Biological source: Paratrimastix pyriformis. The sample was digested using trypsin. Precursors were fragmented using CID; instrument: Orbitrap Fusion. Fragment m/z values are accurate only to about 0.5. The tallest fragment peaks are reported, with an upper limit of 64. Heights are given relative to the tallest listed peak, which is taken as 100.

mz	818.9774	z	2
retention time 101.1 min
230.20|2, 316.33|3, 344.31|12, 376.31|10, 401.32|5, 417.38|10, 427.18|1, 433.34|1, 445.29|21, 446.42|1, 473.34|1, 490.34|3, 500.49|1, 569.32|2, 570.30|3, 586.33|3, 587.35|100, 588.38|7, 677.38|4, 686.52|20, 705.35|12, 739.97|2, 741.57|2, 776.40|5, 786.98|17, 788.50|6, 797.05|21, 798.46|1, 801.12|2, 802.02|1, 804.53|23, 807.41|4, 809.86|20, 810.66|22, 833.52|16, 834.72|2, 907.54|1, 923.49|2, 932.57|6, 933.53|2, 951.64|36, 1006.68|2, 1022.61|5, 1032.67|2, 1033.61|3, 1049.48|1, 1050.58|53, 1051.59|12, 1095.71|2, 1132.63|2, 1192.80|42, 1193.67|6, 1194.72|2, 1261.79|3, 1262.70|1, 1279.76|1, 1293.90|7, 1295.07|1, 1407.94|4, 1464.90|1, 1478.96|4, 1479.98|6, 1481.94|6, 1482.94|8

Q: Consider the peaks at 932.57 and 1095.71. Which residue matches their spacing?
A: Here the gap is 163.14, a match for tyrosine (Y) with its residue mass of 163.06.

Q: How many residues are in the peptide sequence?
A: 10 residues in total.

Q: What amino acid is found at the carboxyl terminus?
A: The residue is lysine (K).

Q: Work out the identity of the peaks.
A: y1 = 376.31, y2 = 490.34, y3 = 587.35, y4 = 686.52, y5 = 833.52, y6 = 932.57, y7 = 1095.71, y8 = 1192.80, y9 = 1293.90, b1 = 344.31, b2 = 445.29, b4 = 705.35, b5 = 804.53, b6 = 951.64, b7 = 1050.58, b9 = 1261.79, y3-H2O = 569.32, y3-NH3 = 570.30, b7-H2O = 1032.67, b7-NH3 = 1033.61, a1 = 316.33, a4 = 677.38, a5 = 776.40, a6 = 923.49, a7 = 1022.61, a2 or y5++ = 417.38, prec-H2O++ = 809.86, b2 M+1 = 446.42, y3 M+1 = 588.38, y5 M+1 = 834.72, b7 M+1 = 1051.59, y8 M+1 = 1193.67, b9 M+1 = 1262.70, y9 M+1 = 1295.07

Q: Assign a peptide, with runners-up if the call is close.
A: (tmt)-NTPYVFVPNK(tmt)
Chance of being right: 99%
Runners-up: none in contention

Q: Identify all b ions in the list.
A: b1, b2, b4, b5, b6, b7 and b9.

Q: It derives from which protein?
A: 13 kDa ribonucleoprotein-associated protein (PAPYR_1840, A0ABQ8USA7), residues 75 to 84.